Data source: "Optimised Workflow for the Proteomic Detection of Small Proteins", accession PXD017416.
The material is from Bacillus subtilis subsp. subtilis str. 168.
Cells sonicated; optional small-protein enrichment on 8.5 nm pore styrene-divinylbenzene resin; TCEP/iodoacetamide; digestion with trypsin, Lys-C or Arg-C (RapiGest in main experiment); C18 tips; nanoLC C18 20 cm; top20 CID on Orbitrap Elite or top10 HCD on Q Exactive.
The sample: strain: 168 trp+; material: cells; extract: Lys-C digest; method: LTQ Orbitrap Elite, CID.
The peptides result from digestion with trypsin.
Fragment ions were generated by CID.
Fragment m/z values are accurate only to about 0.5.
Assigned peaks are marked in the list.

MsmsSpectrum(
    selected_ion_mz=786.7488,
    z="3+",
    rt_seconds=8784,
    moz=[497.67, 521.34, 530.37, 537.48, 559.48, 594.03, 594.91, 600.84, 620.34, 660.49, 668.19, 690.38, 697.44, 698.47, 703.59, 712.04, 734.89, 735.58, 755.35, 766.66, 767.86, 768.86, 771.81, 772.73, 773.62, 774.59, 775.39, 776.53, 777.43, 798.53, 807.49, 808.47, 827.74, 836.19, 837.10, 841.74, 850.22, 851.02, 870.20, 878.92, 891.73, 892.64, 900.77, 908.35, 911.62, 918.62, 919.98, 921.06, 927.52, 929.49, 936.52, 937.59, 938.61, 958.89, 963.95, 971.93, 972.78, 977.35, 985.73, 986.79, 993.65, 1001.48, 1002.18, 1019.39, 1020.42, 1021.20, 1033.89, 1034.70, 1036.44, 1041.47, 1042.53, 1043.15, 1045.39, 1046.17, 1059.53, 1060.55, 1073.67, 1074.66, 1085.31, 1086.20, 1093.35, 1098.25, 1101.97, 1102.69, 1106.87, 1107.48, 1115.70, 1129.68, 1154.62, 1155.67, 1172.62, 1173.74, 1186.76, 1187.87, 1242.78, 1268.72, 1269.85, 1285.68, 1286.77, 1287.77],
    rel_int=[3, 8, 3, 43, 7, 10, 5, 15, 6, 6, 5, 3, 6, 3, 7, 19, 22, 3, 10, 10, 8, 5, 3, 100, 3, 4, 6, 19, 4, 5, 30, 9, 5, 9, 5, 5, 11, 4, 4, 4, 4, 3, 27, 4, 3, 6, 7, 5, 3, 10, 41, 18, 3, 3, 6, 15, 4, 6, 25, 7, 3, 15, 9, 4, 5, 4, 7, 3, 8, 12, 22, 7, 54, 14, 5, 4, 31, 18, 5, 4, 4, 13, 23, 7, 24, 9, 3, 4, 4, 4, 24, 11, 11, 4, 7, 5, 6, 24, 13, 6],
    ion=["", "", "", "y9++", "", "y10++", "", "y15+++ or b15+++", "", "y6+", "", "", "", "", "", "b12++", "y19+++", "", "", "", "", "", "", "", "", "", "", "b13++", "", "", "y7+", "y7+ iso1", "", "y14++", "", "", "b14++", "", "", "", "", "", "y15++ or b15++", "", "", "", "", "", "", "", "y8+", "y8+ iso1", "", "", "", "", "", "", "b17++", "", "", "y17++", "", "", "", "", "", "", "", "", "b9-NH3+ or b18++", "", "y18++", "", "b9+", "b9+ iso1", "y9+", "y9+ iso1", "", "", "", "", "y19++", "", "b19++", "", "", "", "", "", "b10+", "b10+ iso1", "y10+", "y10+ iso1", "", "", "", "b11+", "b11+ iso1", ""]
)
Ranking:
* [Carbamyl]-LLSSDERQSIIHEFTGLLEK (prob. 0.80)